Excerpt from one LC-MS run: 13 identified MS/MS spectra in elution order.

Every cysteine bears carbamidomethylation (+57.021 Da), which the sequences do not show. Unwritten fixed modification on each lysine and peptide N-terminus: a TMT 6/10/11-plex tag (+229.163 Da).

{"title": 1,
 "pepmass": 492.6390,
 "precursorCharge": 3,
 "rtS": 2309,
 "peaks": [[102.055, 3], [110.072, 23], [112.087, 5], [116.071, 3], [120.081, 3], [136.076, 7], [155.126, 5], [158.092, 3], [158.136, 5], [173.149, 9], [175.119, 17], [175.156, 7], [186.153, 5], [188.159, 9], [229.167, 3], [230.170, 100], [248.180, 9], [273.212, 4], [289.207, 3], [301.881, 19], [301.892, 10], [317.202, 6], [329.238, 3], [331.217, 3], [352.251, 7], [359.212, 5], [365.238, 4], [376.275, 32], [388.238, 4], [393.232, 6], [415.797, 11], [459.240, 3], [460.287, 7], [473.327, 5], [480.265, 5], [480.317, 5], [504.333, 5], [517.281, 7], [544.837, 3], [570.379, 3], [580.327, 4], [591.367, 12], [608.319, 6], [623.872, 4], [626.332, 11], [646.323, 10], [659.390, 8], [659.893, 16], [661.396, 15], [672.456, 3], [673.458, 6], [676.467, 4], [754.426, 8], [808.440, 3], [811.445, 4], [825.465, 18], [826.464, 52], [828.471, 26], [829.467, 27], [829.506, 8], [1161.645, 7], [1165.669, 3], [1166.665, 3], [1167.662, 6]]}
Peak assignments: 376.275 -> y1 | 415.797 -> y3^2 | 480.317 -> y4^2 | 544.837 -> y5^2 | 317.202 -> b1 | 388.238 -> b2 | 517.281 -> b3 | 646.323 -> b4 | 289.207 -> a1 | 102.055 -> immonium E | 230.170 -> intact tag
Best hit: SAEEPKK, probable
Chemical formula: C57[13C]12H117N12[15N]3O19; Calculated mass: 1474.8964 Da; Order not shown by the fragments: P5-K6

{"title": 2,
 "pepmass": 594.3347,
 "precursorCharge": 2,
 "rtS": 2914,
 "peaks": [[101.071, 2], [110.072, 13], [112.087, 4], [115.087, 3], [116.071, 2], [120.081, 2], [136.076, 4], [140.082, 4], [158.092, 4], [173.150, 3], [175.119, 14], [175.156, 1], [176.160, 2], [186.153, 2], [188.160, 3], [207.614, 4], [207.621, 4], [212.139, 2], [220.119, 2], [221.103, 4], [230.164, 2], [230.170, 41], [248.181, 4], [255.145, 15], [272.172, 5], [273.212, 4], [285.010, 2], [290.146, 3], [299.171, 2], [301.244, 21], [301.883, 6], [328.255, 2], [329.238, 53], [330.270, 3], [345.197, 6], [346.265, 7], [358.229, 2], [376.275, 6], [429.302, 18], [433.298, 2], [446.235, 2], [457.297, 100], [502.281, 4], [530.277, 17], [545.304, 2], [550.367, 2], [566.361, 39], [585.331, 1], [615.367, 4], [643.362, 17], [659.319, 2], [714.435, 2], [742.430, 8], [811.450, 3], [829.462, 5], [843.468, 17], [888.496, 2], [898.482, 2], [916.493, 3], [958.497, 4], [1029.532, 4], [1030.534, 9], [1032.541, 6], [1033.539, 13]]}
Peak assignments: 175.119 -> y1 | 272.172 -> y2 | 446.235 -> y4 | 545.304 -> y5 | 843.468 -> y8 | 345.197 -> b1 | 530.277 -> b3 | 643.362 -> b4 | 742.430 -> b5 | 829.462 -> b6 | 916.493 -> b7 | 158.092 -> y1-NH3 | 255.145 -> y2-NH3 | 811.450 -> b6-H2O | 898.482 -> b7-H2O | 502.281 -> a3 | 615.367 -> a4 | 714.435 -> a5 | 888.496 -> a7 | 585.331 -> parent-H2O^2 | 299.171 -> GQL internal | 101.071 -> immonium Q | 112.087 -> immonium R-NH3 | 230.170 -> intact tag
Best hit: DGQLVSSPR, secure
Chemical formula: C47[13C]4H87N14[15N]O17; Calculated mass: 1186.6509 Da; Order not shown by the fragments: G2-Q3

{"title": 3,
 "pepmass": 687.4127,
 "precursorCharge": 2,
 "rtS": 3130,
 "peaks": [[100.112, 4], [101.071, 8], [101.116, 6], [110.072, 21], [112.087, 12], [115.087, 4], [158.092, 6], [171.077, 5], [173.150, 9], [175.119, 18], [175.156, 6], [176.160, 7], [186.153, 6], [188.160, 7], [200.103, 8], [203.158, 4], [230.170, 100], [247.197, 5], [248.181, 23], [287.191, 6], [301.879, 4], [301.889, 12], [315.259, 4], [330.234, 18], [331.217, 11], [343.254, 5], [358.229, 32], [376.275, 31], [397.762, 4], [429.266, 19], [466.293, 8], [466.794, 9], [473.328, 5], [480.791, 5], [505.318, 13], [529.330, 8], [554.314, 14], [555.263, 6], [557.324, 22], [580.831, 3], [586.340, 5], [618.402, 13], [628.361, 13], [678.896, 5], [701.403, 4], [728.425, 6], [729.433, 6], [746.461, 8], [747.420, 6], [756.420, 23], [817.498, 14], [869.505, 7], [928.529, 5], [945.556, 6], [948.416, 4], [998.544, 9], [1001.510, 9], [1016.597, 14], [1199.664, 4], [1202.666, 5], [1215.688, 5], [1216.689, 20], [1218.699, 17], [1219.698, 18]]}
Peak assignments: 376.275 -> y1 | 505.318 -> y2 | 618.402 -> y3 | 746.461 -> y4 | 817.498 -> y5 | 945.556 -> y6 | 1016.597 -> y7 | 358.229 -> b1 | 429.266 -> b2 | 557.324 -> b3 | 628.361 -> b4 | 756.420 -> b5 | 869.505 -> b6 | 998.544 -> b7 | 729.433 -> y4-NH3 | 928.529 -> y6-NH3 | 330.234 -> a1 | 529.330 -> a3 | 728.425 -> a5 | 678.896 -> parent-NH3^2 | 101.071 -> immonium Q | 230.170 -> intact tag
Best hit: QAQAQLEK, secure
Chemical formula: C54[13C]8H106N14[15N]2O18; Calculated mass: 1372.8080 Da; Order not shown by the fragments: none

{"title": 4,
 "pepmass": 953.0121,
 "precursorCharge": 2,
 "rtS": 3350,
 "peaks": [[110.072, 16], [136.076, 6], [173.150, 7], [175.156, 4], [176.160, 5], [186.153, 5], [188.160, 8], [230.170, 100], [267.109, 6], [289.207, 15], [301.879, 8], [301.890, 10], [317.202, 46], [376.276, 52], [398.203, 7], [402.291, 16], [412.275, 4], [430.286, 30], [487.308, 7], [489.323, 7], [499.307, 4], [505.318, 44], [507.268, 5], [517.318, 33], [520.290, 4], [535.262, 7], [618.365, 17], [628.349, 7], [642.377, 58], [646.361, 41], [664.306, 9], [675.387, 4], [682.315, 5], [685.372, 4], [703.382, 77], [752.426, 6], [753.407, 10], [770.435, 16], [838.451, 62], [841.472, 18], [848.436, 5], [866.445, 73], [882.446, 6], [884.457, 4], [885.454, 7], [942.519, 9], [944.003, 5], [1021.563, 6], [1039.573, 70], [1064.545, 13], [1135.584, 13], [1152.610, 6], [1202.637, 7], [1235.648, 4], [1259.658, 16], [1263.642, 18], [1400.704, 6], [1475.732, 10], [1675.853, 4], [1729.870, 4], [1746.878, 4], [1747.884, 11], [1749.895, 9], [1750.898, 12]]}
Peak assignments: 376.276 -> y1 | 505.318 -> y2 | 642.377 -> y3 | 770.435 -> y4 | 841.472 -> y5 | 942.519 -> y6 | 1039.573 -> y7 | 520.290 -> y7^2 | 1202.637 -> y8 | 1259.658 -> y9 | 1475.732 -> y11 | 317.202 -> b1 | 430.286 -> b2 | 517.318 -> b3 | 646.361 -> b4 | 703.382 -> b5 | 866.445 -> b6 | 1064.545 -> b8 | 1135.584 -> b9 | 1263.642 -> b10 | 1400.704 -> b11 | 487.308 -> y2-H2O | 752.426 -> y4-H2O | 753.407 -> y4-NH3 | 1021.563 -> y7-H2O | 412.275 -> b2-H2O | 499.307 -> b3-H2O | 628.349 -> b4-H2O | 685.372 -> b5-H2O | 848.436 -> b6-H2O | 289.207 -> a1 | 402.291 -> a2 | 489.323 -> a3 | 618.365 -> a4 | 675.387 -> a5 | 838.451 -> a6 | 1235.648 -> a10 | 944.003 -> parent-H2O^2 | 267.109 -> HE internal | 398.203 -> PTAQ internal | 535.262 -> PTAQH internal | 664.306 -> PTAQHE internal | 110.072 -> immonium H | 136.076 -> immonium Y | 230.170 -> intact tag
Best hit: SLSEGYPTAQHEK, secure
Chemical formula: C78[13C]8H135N19[15N]2O27; Calculated mass: 1904.0045 Da; Order not shown by the fragments: none

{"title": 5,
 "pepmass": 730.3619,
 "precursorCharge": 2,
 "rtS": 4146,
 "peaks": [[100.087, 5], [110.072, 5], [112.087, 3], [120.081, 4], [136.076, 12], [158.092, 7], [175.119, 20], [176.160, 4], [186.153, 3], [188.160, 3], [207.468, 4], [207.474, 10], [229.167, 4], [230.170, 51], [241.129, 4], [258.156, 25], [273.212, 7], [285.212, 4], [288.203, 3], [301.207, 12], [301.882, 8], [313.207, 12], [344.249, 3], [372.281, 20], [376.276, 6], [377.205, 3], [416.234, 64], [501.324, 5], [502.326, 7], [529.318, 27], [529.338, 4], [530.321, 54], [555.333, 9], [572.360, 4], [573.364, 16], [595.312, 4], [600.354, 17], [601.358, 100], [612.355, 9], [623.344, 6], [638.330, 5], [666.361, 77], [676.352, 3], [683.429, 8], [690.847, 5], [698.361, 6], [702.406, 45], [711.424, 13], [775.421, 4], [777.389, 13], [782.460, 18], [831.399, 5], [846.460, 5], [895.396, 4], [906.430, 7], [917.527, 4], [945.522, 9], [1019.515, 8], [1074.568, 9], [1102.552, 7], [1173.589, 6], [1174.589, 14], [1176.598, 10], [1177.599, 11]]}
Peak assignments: 175.119 -> y1 | 377.205 -> b1 | 676.352 -> b4 | 775.421 -> b5 | 846.460 -> b6 | 158.092 -> y1-NH3 | 258.156 -> y2-CH4SO | 777.389 -> y7-CH4SO | 906.430 -> y8-CH4SO | 1019.515 -> y9-CH4SO | 555.333 -> b3-CH4SO | 612.355 -> b4-CH4SO | 711.424 -> b5-CH4SO | 782.460 -> b6-CH4SO | 945.522 -> b7-CH4SO | 1074.568 -> b8-CH4SO | 698.361 -> parent-CH4SO^2 | 112.087 -> immonium R-NH3 | 136.076 -> immonium Y | 230.170 -> intact tag
Best hit: M(ox)IEGVAYEM(ox)R, probable
Chemical formula: C59[13C]4H103N14[15N]O20S2; Calculated mass: 1458.7050 Da; Order not shown by the fragments: I2-G4, Y7-M9

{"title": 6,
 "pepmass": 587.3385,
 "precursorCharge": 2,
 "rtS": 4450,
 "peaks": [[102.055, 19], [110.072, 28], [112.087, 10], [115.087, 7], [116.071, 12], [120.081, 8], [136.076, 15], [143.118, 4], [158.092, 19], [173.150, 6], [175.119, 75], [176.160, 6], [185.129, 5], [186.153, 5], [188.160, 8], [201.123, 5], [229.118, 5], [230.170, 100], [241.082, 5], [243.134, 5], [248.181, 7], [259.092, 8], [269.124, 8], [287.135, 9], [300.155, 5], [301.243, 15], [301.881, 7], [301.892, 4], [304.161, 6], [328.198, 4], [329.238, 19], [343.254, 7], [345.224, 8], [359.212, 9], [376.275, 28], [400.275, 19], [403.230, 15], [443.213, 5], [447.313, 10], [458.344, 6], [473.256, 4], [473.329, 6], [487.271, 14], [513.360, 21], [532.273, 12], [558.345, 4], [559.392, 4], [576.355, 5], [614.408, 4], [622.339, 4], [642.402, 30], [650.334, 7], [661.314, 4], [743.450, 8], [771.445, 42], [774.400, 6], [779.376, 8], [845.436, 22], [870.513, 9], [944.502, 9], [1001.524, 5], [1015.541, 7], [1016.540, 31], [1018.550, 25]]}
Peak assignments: 175.119 -> y1 | 304.161 -> y2 | 403.230 -> y3 | 532.273 -> y4 | 661.314 -> y5 | 774.400 -> y6 | 845.436 -> y7 | 329.238 -> b1 | 400.275 -> b2 | 513.360 -> b3 | 642.402 -> b4 | 771.445 -> b5 | 870.513 -> b6 | 158.092 -> y1-NH3 | 287.135 -> y2-NH3 | 301.243 -> a1 | 614.408 -> a4 | 743.450 -> a5 | 443.213 -> ALEE internal | 102.055 -> immonium E | 112.087 -> immonium R-NH3 | 230.170 -> intact tag
Best hit: VALEEVER, secure
Chemical formula: C48[13C]4H89N12[15N]O17; Calculated mass: 1172.6604 Da; Order not shown by the fragments: none

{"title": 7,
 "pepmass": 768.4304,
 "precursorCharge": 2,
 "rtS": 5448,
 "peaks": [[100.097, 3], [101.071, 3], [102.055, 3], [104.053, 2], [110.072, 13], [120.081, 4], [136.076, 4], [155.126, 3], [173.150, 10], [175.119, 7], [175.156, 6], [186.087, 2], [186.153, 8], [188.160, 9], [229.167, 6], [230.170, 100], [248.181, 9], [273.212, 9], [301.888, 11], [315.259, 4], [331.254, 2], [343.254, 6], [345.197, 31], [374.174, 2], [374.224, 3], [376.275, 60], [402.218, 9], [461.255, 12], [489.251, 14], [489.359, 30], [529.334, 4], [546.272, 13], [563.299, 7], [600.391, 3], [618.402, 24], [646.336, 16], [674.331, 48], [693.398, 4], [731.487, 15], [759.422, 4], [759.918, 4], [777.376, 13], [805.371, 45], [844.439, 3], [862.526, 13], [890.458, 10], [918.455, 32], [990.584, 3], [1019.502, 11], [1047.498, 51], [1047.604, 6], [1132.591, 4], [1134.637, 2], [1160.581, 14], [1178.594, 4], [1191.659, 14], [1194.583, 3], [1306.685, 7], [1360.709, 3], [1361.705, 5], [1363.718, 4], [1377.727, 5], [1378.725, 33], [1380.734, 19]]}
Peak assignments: 376.275 -> y1 | 489.359 -> y2 | 618.402 -> y3 | 731.487 -> y4 | 862.526 -> y5 | 990.584 -> y6 | 1047.604 -> y7 | 1134.637 -> y8 | 1191.659 -> y9 | 345.197 -> b1 | 402.218 -> b2 | 489.251 -> b3 | 546.272 -> b4 | 674.331 -> b5 | 805.371 -> b6 | 918.455 -> b7 | 1047.498 -> b8 | 1160.581 -> b9 | 600.391 -> y3-H2O | 374.224 -> a2 | 461.255 -> a3 | 646.336 -> a5 | 777.376 -> a6 | 890.458 -> a7 | 1019.502 -> a8 | 1132.591 -> a9 | 759.422 -> parent-H2O^2 | 759.918 -> parent-NH3^2 | 186.087 -> GQ internal | 374.174 -> MLE internal | 101.071 -> immonium Q | 102.055 -> immonium E | 104.053 -> immonium M | 230.170 -> intact tag
Best hit: DGSGQMLEIK, secure
Chemical formula: C60[13C]8H116N14[15N]2O21S; Calculated mass: 1534.8431 Da; Order not shown by the fragments: none

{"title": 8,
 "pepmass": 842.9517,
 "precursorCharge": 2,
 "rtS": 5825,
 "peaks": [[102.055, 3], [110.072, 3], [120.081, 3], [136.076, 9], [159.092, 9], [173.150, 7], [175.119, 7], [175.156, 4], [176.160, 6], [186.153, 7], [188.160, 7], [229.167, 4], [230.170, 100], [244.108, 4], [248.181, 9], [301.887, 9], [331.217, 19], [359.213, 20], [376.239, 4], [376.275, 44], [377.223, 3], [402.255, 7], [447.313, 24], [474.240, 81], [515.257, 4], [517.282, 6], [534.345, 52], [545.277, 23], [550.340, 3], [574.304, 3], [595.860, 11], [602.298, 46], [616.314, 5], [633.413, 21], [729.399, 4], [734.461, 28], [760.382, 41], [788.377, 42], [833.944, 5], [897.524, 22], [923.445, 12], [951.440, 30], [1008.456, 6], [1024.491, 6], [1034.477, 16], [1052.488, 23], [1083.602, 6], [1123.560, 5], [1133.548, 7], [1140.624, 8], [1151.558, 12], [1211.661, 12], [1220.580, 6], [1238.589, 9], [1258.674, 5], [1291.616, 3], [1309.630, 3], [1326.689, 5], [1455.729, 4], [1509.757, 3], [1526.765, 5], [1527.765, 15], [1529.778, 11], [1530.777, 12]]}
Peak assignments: 376.275 -> y1 | 447.313 -> y2 | 534.345 -> y3 | 633.413 -> y4 | 734.461 -> y5 | 897.524 -> y6 | 1083.602 -> y7 | 1140.624 -> y8 | 1211.661 -> y9 | 1326.689 -> y10 | 359.213 -> b1 | 474.240 -> b2 | 545.277 -> b3 | 602.298 -> b4 | 788.377 -> b5 | 951.440 -> b6 | 1052.488 -> b7 | 1151.558 -> b8 | 1238.589 -> b9 | 1309.630 -> b10 | 1034.477 -> b7-H2O | 1133.548 -> b8-H2O | 1220.580 -> b9-H2O | 1291.616 -> b10-H2O | 331.217 -> a1 | 517.282 -> a3 | 574.304 -> a4 | 760.382 -> a5 | 923.445 -> a6 | 1024.491 -> a7 | 1123.560 -> a8 | 833.944 -> parent-H2O^2 | 244.108 -> GW internal | 102.055 -> immonium E | 136.076 -> immonium Y | 159.092 -> immonium W | 230.170 -> intact tag
Best hit: EDAGWYTVSAK, secure
Chemical formula: C71[13C]8H119N15[15N]2O23; Calculated mass: 1683.8874 Da; Order not shown by the fragments: none

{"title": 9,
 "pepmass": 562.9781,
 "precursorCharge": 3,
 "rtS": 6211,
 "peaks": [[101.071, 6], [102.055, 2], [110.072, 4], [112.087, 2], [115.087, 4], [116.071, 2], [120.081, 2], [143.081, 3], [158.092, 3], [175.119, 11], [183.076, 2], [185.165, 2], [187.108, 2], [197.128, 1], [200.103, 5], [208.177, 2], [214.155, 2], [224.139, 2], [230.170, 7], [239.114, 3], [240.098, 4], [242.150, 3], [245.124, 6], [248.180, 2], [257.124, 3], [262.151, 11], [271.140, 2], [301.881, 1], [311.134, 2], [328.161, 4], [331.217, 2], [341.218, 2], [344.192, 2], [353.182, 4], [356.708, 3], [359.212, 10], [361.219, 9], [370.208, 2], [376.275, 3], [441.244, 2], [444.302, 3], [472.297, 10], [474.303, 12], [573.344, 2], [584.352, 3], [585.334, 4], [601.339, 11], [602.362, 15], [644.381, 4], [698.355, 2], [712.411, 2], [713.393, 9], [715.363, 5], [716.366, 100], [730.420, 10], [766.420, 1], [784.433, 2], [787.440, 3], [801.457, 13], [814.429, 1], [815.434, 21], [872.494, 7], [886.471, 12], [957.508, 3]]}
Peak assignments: 175.119 -> y1 | 262.151 -> y2 | 361.219 -> y3 | 474.303 -> y4 | 602.362 -> y5 | 730.420 -> y6 | 801.457 -> y7 | 872.494 -> y8 | 359.212 -> b1 | 472.297 -> b2 | 601.339 -> b3 | 716.366 -> b4 | 815.434 -> b5 | 886.471 -> b6 | 957.508 -> b7 | 158.092 -> y1-NH3 | 245.124 -> y2-NH3 | 344.192 -> y3-NH3 | 584.352 -> y5-H2O | 585.334 -> y5-NH3 | 712.411 -> y6-H2O | 713.393 -> y6-NH3 | 356.708 -> y6-H2O^2 | 784.433 -> y7-NH3 | 698.355 -> b4-H2O | 331.217 -> a1 | 444.302 -> a2 | 573.344 -> a3 | 787.440 -> a5 | 115.087 -> AA-CO internal | 143.081 -> AA internal | 187.108 -> VS internal | 200.103 -> AQ internal | 214.155 -> QL-CO internal | 242.150 -> QL internal | 257.124 -> QQ internal | 271.140 -> AAQ internal | 328.161 -> AQQ internal | 341.218 -> QLV internal | 370.208 -> QQL internal | 441.244 -> AQQL internal | 101.071 -> immonium Q | 102.055 -> immonium E | 112.087 -> immonium R-NH3 | 230.170 -> intact tag
Best hit: ELEDVAAQQLVSR, secure
Chemical formula: C69[13C]4H124N19[15N]O25; Calculated mass: 1685.9151 Da; Order not shown by the fragments: none

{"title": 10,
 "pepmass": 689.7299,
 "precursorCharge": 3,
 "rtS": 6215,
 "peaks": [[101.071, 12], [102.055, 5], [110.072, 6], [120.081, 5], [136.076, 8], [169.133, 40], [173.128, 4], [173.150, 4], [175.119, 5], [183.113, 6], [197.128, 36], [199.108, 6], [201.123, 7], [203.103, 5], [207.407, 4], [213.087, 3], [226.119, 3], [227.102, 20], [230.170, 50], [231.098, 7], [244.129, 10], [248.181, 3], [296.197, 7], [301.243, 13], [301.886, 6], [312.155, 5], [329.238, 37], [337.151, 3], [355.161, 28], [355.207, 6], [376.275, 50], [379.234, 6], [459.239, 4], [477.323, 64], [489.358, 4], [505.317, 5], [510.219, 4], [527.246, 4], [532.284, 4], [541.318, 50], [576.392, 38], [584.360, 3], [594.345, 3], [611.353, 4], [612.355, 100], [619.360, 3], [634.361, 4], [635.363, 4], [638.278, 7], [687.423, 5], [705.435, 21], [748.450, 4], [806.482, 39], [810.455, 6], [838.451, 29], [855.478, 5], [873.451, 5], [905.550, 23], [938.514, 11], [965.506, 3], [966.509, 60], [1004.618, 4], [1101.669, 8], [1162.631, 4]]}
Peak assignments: 376.275 -> y1 | 477.323 -> y2 | 576.392 -> y3 | 705.435 -> y4 | 806.482 -> y5 | 905.550 -> y6 | 1004.618 -> y7 | 1101.669 -> y8 | 329.238 -> b1 | 541.318 -> b3 | 612.355 -> b4 | 838.451 -> b6 | 966.509 -> b7 | 1162.631 -> b9 | 687.423 -> y4-H2O | 594.345 -> b4-H2O | 301.243 -> a1 | 584.360 -> a4 | 810.455 -> a6 | 938.514 -> a7 | 169.133 -> PV-CO internal | 173.128 -> VT-CO internal | 183.113 -> VT-H2O internal | 197.128 -> PV internal | 199.108 -> PE-CO internal | 201.123 -> VT internal | 203.103 -> TE-CO internal | 213.087 -> PD internal | 226.119 -> QP internal | 227.102 -> PE internal | 231.098 -> TE internal | 296.197 -> PVV internal | 337.151 -> PEQ-H2O internal | 355.161 -> PEQ internal | 510.219 -> PDAPE internal | 638.278 -> PDAPEQ internal | 101.071 -> immonium Q | 102.055 -> immonium E | 230.170 -> intact tag
Best hit: VPDAPEQPVVTEVTK, secure
Chemical formula: C87[13C]8H157N19[15N]2O29; Calculated mass: 2066.1665 Da; Order not shown by the fragments: P2-D3, P5-E6

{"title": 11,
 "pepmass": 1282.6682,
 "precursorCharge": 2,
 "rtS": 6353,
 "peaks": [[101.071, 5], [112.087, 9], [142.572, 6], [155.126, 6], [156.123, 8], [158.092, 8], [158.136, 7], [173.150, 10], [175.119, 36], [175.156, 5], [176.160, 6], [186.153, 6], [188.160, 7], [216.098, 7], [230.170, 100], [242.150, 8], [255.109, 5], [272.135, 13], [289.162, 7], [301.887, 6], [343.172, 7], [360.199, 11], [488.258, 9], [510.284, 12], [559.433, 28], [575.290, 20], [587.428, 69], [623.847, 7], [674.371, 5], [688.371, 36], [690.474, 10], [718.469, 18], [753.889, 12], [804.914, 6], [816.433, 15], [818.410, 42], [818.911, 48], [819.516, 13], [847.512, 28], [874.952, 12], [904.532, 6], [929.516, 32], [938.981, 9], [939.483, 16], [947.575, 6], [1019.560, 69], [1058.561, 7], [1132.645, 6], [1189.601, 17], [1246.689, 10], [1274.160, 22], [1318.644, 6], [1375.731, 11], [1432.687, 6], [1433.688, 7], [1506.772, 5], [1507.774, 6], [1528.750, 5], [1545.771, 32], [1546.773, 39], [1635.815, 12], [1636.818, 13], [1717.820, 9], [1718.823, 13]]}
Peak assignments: 175.119 -> y1 | 289.162 -> y2 | 360.199 -> y3 | 488.258 -> y4 | 575.290 -> y5 | 688.371 -> y6 | 816.433 -> y7 | 929.516 -> y8 | 1058.561 -> y9 | 1189.601 -> y10 | 1318.644 -> y11 | 1432.687 -> y12 | 1545.771 -> y13 | 1717.820 -> y15 | 587.428 -> b1 | 718.469 -> b2 | 847.512 -> b3 | 904.532 -> b4 | 1019.560 -> b5 | 1132.645 -> b6 | 1246.689 -> b7 | 1375.731 -> b8 | 1506.772 -> b9 | 753.889 -> b9^2 | 1635.815 -> b10 | 818.410 -> b10^2 | 874.952 -> b11^2 | 938.981 -> b12^2 | 158.092 -> y1-NH3 | 272.135 -> y2-NH3 | 343.172 -> y3-NH3 | 1528.750 -> y13-NH3 | 559.433 -> a1 | 690.474 -> a2 | 819.516 -> a3 | 1274.160 -> parent-NH3^2 | 216.098 -> SQ internal | 242.150 -> IQ internal | 101.071 -> immonium Q | 112.087 -> immonium R-NH3 | 230.170 -> intact tag | 818.911 -> b10^2 iso1 | 939.483 -> b12^2 iso1 | 1433.688 -> y12 iso1 | 1507.774 -> b9 iso1 | 1546.773 -> y13 iso1 | 1636.818 -> b10 iso1 | 1718.823 -> y15 iso1
Best hit: KMEGDLNEMEIQLSQANR, secure
Chemical formula: C101[13C]8H184N28[15N]2O36S2; Calculated mass: 2563.3140 Da; Order not shown by the fragments: none

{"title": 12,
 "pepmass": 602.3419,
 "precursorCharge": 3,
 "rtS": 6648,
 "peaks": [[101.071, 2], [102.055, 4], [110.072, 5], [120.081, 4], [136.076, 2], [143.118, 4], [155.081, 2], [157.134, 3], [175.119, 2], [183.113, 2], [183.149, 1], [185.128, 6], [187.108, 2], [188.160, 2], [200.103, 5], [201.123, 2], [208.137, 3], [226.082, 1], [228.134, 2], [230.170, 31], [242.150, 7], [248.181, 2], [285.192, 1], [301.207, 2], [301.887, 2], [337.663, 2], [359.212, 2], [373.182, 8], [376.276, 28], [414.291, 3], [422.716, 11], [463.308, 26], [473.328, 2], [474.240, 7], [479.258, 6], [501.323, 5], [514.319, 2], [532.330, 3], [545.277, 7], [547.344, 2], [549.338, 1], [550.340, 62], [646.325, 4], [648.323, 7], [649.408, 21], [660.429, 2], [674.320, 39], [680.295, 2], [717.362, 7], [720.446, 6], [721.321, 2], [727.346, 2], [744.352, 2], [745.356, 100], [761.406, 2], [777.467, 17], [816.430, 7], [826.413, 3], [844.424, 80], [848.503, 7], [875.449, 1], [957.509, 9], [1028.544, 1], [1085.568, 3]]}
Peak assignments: 376.276 -> y1 | 463.308 -> y2 | 550.340 -> y3 | 649.408 -> y4 | 720.446 -> y5 | 777.467 -> y6 | 848.503 -> y7 | 359.212 -> b1 | 474.240 -> b2 | 545.277 -> b3 | 674.320 -> b4 | 745.356 -> b5 | 844.424 -> b6 | 957.509 -> b7 | 1028.544 -> b8 | 1085.568 -> b9 | 532.330 -> y3-H2O | 727.346 -> b5-H2O | 826.413 -> b6-H2O | 646.325 -> a4 | 717.362 -> a5 | 816.430 -> a6 | 157.134 -> LA-CO internal | 185.128 -> LA internal | 187.108 -> VS internal | 200.103 -> AGA internal | 228.134 -> GAV internal | 242.150 -> LAG internal | 102.055 -> immonium E | 230.170 -> intact tag
Best hit: EDAEAVLAGAVSSK, secure
Chemical formula: C72[13C]8H135N17[15N]2O27; Calculated mass: 1803.9984 Da; Order not shown by the fragments: none

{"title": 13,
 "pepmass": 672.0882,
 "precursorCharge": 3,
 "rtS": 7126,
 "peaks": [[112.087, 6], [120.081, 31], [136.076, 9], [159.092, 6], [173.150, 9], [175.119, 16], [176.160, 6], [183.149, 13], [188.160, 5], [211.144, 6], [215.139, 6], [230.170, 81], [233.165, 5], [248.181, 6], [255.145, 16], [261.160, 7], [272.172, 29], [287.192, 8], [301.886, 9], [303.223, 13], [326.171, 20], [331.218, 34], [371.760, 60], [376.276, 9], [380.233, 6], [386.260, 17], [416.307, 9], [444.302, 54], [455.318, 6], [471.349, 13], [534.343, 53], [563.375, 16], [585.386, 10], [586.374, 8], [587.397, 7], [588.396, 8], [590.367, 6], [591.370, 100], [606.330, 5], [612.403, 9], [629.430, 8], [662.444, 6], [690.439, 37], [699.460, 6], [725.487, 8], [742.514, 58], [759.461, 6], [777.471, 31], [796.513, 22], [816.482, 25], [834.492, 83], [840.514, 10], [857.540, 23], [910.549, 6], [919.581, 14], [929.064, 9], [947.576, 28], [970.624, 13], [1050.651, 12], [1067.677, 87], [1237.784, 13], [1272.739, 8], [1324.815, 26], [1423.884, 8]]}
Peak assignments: 175.119 -> y1 | 272.172 -> y2 | 629.430 -> y3 | 742.514 -> y4 | 371.760 -> y4^2 | 857.540 -> y5 | 970.624 -> y6 | 1067.677 -> y7 | 534.343 -> y7^2 | 1237.784 -> y9 | 1324.815 -> y10 | 1423.884 -> y11 | 331.218 -> b1 | 444.302 -> b2 | 591.370 -> b3 | 690.439 -> b4 | 777.471 -> b5 | 834.492 -> b6 | 947.576 -> b7 | 1272.739 -> b10 | 255.145 -> y2-NH3 | 612.403 -> y3-NH3 | 725.487 -> y4-NH3 | 840.514 -> y5-NH3 | 1050.651 -> y7-NH3 | 759.461 -> b5-H2O | 816.482 -> b6-H2O | 303.223 -> a1 | 416.307 -> a2 | 563.375 -> a3 | 662.444 -> a4 | 919.581 -> a7 | 183.149 -> LP-CO internal | 211.144 -> LP internal | 233.165 -> LF-CO internal | 261.160 -> LF internal | 326.171 -> PLD internal | 455.318 -> KP internal | 471.349 -> IK internal | 586.374 -> DIK internal | 699.460 -> LDIK internal | 796.513 -> PLDIK internal | 112.087 -> immonium R-NH3 | 120.081 -> immonium F | 230.170 -> intact tag
Best hit: TLFVSGLPLDIKPR, secure
Chemical formula: C89[13C]8H162N20[15N]2O23; Calculated mass: 2013.2392 Da; Order not shown by the fragments: none

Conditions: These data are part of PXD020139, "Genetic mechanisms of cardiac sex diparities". Sample origin: Mus musculus. Sample conditions: material: heart; mixed conditions: sexes and strains or genotypes in one TMT set; fraction: 3. Proteins were proteolysed with trypsin. Mass spectrometer: Q Exactive HF. Fragmentation method: HCD.